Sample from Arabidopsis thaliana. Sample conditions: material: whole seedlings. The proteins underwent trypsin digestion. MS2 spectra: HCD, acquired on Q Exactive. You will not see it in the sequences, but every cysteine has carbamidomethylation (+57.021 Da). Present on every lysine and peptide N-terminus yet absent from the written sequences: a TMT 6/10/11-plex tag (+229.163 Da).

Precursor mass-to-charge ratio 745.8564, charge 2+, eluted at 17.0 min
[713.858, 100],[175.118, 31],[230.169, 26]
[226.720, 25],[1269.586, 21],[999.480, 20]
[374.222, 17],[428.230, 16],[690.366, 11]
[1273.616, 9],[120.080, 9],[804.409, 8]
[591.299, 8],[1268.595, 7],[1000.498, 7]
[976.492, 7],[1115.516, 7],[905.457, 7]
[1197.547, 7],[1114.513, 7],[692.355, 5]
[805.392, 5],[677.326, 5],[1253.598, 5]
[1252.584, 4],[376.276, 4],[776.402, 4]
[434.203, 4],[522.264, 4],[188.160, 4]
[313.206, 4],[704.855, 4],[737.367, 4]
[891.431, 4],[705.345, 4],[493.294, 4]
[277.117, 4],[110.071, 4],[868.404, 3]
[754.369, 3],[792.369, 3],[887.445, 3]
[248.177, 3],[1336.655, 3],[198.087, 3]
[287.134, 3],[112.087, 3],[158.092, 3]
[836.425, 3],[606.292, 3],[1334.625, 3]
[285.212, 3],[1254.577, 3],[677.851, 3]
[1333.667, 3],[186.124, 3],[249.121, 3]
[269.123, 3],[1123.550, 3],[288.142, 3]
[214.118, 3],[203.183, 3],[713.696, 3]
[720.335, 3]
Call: M[Oxidation]DYVNTAFER
How sure: 99%
Modified residues: oxidation on M1 | Formula: C62[13C]4H100N15[15N]O21S | Share of listed intensity explained: 62% | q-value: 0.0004 | Source protein: Cinnamyl alcohol dehydrogenase 5 (CAD5, O49482) | Residues: 327-336 | Precursor neutral mass: 1489.698 Da | Residues the ladder does not order: A7-E9
Fragment annotation: imm R-NH3 (112.087), imm F (120.080), y1-NH3 (158.092), y1 (175.118), intact tag (230.169), y2-NH3 (287.134), b2-CH4SO (428.230), y3-NH3 (434.203), y4 (522.264), b3-CH4SO (591.299), y5-NH3 (606.292), b4-CH4SO (690.366), parent-CH4SO 2+ (713.858), y6-NH3 (720.335), y6 (737.367), b4 (754.369), b5-CH4SO (804.409), y7 (836.425), b5 (868.404), b6-CH4SO (905.457), b7-CH4SO (976.492), y8 (999.480), y8 M+1 (1000.498), y9 (1114.513), y9 M+1 (1115.516), b8-CH4SO (1123.550), b9-CH4SO (1252.584), b9-CH4SO M+1 (1253.598)